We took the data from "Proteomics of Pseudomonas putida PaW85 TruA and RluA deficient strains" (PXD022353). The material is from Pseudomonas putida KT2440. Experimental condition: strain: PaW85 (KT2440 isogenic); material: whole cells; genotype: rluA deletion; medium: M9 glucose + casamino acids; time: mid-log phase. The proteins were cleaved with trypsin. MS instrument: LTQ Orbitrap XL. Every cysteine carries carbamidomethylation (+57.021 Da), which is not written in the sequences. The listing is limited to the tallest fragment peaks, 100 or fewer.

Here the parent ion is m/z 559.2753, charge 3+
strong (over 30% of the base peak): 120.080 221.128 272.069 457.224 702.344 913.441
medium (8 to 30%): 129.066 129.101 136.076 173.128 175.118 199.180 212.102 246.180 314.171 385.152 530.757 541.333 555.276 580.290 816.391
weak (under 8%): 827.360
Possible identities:
- QCIITFPNFGHWR, confident
Mods: only the fixed ones
Monoisotopic mass: 1674.8089 Da
Backbone bonds with an ion: 6 of 12
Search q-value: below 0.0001
Species: Pseudomonas putida
Measured neutral mass: 1674.804 Da
Peak assignments:
457.224,y7(2+)
120.080,Imm-F
913.441,y7
272.069,b2-NH3
702.344,y5
555.276,y4
816.391,y6
212.102,int(PN)
530.757,y8(2+)
175.118,y1
385.152,b3-NH3